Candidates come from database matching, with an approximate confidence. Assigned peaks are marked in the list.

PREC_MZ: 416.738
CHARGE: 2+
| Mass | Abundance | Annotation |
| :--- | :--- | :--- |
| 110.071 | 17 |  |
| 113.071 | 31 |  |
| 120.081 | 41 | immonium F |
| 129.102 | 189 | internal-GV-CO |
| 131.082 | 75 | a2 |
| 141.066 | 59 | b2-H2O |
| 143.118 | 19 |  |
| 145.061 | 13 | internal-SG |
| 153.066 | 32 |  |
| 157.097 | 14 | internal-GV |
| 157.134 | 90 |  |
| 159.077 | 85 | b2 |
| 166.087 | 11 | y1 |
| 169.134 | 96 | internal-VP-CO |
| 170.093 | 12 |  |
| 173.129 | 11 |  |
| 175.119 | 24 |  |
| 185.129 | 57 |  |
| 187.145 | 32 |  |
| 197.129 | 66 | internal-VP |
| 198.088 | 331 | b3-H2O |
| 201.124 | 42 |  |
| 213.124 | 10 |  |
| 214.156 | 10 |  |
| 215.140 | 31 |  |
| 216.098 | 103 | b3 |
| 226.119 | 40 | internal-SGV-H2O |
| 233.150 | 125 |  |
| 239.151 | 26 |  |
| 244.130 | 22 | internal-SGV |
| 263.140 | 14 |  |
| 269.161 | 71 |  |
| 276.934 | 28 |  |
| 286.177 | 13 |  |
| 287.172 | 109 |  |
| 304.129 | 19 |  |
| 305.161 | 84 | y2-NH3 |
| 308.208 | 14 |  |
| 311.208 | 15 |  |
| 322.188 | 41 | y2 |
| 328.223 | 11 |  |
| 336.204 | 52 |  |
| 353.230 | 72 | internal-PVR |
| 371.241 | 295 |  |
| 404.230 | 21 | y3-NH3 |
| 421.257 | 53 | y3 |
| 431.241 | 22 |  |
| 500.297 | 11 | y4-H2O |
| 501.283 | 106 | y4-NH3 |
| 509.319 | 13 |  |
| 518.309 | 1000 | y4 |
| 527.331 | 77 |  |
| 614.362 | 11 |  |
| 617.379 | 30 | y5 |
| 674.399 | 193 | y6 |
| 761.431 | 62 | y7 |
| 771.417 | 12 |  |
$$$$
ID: ASGVPVRF (0.99)
Cleavages seen: 7 of 7 | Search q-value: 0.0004 | Precursor neutral mass: 831.461 Da

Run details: This one is from Caenorhabditis elegans. Peptides were produced with chymotrypsin as the protease.